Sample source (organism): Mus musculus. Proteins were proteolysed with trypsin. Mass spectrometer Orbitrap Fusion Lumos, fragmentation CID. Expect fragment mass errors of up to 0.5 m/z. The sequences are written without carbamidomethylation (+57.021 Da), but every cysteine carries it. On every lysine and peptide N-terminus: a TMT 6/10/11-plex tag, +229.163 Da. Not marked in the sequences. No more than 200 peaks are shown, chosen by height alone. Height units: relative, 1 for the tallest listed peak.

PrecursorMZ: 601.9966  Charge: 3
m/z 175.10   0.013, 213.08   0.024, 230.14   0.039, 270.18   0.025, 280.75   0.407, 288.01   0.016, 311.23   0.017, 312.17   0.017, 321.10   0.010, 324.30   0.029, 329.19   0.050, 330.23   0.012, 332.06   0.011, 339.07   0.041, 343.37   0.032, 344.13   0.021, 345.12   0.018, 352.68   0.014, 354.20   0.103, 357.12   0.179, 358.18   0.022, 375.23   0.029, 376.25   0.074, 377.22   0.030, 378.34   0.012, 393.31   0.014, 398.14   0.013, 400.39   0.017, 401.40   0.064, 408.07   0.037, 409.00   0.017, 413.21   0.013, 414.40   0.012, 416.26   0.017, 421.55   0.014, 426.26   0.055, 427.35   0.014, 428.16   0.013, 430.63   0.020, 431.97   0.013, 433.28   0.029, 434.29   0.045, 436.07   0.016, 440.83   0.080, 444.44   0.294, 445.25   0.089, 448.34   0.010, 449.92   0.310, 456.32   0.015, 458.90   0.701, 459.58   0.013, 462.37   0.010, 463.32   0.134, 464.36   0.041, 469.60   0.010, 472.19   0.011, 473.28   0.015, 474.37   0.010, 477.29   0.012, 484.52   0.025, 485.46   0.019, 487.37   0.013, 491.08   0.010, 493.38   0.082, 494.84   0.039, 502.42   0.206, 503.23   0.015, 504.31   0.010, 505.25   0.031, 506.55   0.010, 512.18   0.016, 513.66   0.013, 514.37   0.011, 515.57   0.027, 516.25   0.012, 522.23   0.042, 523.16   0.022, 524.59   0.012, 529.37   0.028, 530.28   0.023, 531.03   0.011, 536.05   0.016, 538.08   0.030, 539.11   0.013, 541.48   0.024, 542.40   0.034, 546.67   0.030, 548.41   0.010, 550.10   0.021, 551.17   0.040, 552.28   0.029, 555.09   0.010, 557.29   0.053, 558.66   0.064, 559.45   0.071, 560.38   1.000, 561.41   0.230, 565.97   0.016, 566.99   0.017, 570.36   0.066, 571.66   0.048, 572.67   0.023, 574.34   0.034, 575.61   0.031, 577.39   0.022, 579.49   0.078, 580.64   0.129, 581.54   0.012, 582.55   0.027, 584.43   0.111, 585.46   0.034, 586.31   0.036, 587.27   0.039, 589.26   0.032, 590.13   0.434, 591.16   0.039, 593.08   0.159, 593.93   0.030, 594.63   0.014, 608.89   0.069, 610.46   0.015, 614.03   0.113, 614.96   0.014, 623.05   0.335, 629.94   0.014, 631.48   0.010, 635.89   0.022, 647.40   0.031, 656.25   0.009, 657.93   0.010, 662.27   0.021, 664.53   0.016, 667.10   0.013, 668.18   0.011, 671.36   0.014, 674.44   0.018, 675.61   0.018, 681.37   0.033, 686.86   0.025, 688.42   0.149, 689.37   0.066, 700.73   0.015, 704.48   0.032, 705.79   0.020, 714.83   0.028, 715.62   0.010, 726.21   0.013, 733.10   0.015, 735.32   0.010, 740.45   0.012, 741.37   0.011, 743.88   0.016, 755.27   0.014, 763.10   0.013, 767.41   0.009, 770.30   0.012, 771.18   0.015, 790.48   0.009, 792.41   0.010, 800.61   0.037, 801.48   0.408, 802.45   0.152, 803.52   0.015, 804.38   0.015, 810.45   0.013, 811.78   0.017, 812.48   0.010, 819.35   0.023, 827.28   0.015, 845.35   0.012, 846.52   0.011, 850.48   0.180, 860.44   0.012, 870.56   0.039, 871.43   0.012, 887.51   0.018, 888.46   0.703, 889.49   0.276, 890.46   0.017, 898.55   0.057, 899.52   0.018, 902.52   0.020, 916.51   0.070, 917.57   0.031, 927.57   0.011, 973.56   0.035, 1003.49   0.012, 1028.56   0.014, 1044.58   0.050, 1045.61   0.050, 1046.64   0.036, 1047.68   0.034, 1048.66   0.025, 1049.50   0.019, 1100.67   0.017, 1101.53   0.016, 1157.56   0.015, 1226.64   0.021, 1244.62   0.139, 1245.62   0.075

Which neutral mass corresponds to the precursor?
It comes to 1802.968 Da, via (m/z − 1.00728) × 3.

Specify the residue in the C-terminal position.
Lysine (K).

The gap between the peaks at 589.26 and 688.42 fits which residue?
A residue mass of 99.07, that of valine (V), matches the observed gap of 99.16.

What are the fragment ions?
376.25 -> y1 +K; 463.32 -> y2 +S; 560.38 -> y3 +P; 280.75 -> y3²⁺; 647.40 -> y4 +S; 704.48 -> y5 +G; 916.51 -> y7 +PD; 458.90 -> y7²⁺; 502.42 -> y8²⁺ +S; 589.26 -> b3 +TEE; 688.42 -> b4 +V; 801.48 -> b5 +L; 888.46 -> b6 +S; 1244.62 -> b10; 623.05 -> b10²⁺; 449.92 -> y7-H2O²⁺; 1226.64 -> b10-H2O; 614.03 -> b10-H2O²⁺; 493.38 -> b7²⁺ or y8-H2O²⁺; 464.36 -> y2 isotope; 561.41 -> y3 isotope; 689.37 -> b4 isotope; 802.45 -> b5 isotope; 889.49 -> b6 isotope; 917.57 -> y7 isotope; 1245.62 -> b10 isotope

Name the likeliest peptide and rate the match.
TEEVLSPDGSPSK - firm